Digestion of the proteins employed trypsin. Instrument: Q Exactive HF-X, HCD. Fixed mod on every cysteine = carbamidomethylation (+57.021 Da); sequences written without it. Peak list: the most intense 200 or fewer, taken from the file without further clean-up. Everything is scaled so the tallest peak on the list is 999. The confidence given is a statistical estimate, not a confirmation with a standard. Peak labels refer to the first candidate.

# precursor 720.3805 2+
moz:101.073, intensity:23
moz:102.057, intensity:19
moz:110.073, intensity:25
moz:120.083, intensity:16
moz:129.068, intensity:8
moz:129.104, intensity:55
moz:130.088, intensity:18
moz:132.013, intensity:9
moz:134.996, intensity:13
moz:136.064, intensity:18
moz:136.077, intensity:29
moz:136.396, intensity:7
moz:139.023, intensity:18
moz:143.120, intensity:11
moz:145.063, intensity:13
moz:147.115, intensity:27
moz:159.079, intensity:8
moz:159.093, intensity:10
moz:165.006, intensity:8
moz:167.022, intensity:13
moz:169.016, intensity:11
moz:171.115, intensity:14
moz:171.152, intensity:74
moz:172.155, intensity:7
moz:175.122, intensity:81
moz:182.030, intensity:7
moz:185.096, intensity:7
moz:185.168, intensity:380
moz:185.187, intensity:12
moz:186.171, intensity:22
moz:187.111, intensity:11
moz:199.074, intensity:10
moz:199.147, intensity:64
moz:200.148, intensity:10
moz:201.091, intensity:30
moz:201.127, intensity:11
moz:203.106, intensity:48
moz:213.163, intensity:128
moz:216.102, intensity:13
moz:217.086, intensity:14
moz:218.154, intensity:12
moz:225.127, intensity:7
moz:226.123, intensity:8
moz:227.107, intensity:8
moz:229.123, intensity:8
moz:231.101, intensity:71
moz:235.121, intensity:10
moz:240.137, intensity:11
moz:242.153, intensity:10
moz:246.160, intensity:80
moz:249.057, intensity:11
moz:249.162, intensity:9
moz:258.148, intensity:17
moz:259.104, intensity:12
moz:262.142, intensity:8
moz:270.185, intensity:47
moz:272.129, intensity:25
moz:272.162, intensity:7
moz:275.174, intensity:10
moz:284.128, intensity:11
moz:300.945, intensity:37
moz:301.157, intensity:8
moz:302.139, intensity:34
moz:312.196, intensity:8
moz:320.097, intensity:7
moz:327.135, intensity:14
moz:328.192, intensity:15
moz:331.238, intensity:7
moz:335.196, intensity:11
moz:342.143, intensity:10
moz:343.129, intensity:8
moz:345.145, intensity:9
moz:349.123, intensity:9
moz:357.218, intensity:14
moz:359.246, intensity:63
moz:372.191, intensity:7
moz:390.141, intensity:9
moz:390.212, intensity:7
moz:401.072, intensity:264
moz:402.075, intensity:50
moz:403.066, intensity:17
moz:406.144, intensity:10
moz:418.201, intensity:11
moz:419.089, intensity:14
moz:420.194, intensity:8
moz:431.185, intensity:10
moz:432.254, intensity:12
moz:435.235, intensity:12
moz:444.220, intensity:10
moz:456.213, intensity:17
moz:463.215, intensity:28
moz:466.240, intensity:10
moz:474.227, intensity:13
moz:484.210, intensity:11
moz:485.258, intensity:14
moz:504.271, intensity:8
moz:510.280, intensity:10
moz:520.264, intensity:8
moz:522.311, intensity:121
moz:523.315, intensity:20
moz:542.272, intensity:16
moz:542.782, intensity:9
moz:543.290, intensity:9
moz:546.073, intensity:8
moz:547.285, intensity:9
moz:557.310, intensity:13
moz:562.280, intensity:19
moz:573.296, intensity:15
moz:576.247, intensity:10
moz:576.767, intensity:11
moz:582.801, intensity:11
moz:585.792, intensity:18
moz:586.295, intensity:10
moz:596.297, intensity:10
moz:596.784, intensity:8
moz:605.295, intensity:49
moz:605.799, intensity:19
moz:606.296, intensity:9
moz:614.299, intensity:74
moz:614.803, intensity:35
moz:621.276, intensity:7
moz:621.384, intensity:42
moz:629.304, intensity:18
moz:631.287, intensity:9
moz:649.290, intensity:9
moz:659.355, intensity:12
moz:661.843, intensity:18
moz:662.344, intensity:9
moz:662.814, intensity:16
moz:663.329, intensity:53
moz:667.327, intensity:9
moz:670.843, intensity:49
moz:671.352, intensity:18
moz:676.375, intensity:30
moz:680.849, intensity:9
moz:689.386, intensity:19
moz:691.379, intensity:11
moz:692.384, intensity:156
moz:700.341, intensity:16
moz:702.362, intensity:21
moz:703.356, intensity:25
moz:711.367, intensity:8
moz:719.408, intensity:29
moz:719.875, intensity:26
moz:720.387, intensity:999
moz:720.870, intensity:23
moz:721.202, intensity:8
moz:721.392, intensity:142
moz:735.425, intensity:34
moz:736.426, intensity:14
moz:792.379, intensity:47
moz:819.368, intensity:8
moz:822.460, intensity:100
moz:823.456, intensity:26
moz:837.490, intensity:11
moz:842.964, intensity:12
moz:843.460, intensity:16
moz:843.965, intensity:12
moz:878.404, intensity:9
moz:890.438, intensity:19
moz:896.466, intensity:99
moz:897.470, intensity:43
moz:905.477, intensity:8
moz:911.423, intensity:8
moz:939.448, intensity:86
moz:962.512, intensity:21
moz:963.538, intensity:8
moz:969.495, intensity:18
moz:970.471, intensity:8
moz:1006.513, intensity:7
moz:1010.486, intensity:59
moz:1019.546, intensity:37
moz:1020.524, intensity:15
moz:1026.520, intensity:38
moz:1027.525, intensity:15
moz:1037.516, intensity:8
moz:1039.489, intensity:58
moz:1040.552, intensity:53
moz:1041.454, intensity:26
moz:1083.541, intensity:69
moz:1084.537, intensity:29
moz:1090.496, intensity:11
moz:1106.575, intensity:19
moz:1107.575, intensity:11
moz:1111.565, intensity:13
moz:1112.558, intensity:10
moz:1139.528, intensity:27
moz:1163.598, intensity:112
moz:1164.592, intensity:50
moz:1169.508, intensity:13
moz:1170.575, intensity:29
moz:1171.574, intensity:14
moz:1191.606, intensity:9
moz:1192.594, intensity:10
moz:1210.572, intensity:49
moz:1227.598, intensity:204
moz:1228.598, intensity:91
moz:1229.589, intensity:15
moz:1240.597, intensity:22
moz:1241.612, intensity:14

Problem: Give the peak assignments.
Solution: 175.122 (y1 +R), 246.160 (y2 +A), 359.246 (y3 +L), 522.311 (y4 +Y), 621.384 (y5 +V), 735.425 (y6 +N), 822.460 (y7 +S), 969.495 (y8 +M[Oxidation]), 1026.520 (y9 +G), 1083.541 (y10 +G), 542.272 (y10(2+)), 1170.575 (y11 +S), 585.792 (y11(2+)), 1227.598 (y12 +G), 614.299 (y12(2+)), 670.843 (y13(2+) +I), 213.163 (b2 +VI), 270.185 (b3 +G), 357.218 (b4 +S), 1019.546 (y10-CH4SO), 1106.575 (y11-CH4SO), 1163.598 (y12-CH4SO), 1210.572 (y12-NH3), 605.295 (y12-H2O(2+)), 661.843 (y13-H2O(2+)), 185.168 (a2), 143.120 (internal IG-CO), 145.063 (internal GS), 171.115 (internal IG), 240.137 (internal IGS-H2O), 258.148 (internal IGS), 301.157 (internal SNV), 349.123 (internal M[Oxidation]SN), 406.144 (internal GM[Oxidation]SN), 136.077 (imm Y), 186.171 (a2 isotope), 523.315 (y4 isotope), 586.295 (y11(2+) isotope), 605.799 (y12-H2O(2+) isotope), 606.296 (y12-H2O(2+) 2nd isotope), 614.803 (y12(2+) isotope), 662.344 (y13-H2O(2+) isotope), 736.426 (y6 isotope), 823.456 (y7 isotope), 1027.525 (y9 isotope), 1084.537 (y10 isotope), 1107.575 (y11-CH4SO isotope), 1164.592 (y12-CH4SO isotope), 1171.574 (y11 isotope), 1228.598 (y12 isotope)

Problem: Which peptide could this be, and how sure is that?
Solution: {"VIGSGGM[Oxidation]SNVYLAR": "confident"}
Probably co-isolated: VVESQPVAYMSTK/2 at m/z 719.87, with 147.115 (y1), 199.147 (b2), 328.192 (b3), 335.196 (y3), 466.240 (y4), 629.304 (y5), 700.341 (y6), 896.466 (y8), 1111.565 (y10)